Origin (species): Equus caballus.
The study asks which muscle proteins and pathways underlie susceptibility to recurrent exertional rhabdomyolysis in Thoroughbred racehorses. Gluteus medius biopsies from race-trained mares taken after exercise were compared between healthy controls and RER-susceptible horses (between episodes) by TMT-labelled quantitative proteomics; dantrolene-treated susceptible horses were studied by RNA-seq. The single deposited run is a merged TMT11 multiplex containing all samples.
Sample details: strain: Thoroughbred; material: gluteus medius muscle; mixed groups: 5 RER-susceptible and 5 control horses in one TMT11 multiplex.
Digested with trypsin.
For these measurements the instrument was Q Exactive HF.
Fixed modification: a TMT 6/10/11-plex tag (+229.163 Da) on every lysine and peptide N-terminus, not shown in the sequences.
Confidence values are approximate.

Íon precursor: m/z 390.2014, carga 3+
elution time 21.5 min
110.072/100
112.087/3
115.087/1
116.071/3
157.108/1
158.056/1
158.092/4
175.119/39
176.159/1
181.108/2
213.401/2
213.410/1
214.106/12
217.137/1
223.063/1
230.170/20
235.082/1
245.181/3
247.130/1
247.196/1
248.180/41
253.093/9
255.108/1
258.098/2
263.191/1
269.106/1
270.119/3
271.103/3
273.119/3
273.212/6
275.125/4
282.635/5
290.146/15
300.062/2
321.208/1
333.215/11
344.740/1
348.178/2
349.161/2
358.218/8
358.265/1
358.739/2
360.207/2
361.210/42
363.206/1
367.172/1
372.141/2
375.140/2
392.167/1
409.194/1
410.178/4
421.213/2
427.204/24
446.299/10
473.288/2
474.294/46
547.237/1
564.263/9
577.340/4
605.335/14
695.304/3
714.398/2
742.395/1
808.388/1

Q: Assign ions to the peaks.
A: y1 +R = 175.119, y2 +D = 290.146, y3 +H = 427.204, y3²⁺ = 214.106, y4 +H = 564.263, y4²⁺ = 282.635, y5 +M = 695.304, y6 +L = 808.388, b1 +M = 361.210, b2 +L = 474.294, b3 +M = 605.335, b4 +H = 742.395, y1-H2O = 157.108, y1-NH3 = 158.092, y2-NH3 = 273.119, y3-H2O = 409.194, y3-NH3 = 410.178, y4-NH3 = 547.237, a1 = 333.215, a2 = 446.299, a3 = 577.340, a4 = 714.398, int HH-CO = 247.130, int HD = 253.093, int MH = 269.106, int HH = 275.125, H immonium = 110.072, R-NH3 immonium = 112.087, cleaved tag = 230.170

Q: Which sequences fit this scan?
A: MLMHHDR, probability 0.99

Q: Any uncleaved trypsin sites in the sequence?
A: Missed sites: 0.

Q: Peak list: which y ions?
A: y1, y2, y3, y4, y5 and y6.